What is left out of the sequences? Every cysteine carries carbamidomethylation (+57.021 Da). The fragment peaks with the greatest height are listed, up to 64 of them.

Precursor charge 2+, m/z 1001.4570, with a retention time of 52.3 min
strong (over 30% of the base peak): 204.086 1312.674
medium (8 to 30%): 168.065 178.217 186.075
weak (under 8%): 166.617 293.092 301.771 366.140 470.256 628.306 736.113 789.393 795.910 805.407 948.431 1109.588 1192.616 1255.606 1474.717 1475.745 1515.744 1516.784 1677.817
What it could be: no peptide assigned
Observed mass: 2000.899 Da

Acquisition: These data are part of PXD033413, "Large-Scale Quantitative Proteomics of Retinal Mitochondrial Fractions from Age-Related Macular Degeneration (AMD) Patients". The sample was obtained from Homo sapiens. Conditions of this sample: material: retinal pigment epithelium, organelle-enriched fraction; clinical group: early AMD (Minnesota Grading System stage 2). Protease used: trypsin. Measurements were performed with Orbitrap Fusion Lumos as the instrument.